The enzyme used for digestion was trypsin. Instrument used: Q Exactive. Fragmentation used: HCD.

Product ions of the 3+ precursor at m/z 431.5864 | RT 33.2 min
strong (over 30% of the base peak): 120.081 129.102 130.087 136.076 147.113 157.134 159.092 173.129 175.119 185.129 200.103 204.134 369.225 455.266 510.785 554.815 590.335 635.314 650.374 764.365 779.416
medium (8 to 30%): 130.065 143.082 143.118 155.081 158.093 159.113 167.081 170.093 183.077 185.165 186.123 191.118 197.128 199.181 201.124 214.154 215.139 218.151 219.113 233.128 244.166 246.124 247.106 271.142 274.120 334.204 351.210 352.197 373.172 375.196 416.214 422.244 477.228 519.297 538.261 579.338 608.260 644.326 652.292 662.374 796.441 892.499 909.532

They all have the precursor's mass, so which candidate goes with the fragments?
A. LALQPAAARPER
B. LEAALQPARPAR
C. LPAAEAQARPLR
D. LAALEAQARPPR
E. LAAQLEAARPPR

Answer E: LAAQLEAARPPR. b and y ion matches: 4 for A, 3 for B, 2 for C, 6 for D and 10 for E.

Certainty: 0.99
Labelled peaks: a2 (157.13), y1-NH3 (158.09), y1 (175.12), b2 (185.13), int. AAQ (271.14), y6++ (334.20), y3-NH3 (352.20), y3 (369.23), y8++ (455.27), y9-NH3++ (510.79), y9++ (519.30), y10++ (554.82), y5-NH3 (579.34), y11++ (590.34), y6-NH3 (650.37), y7-NH3 (779.42), y7 (796.44), y8-NH3 (892.50), y8 (909.53)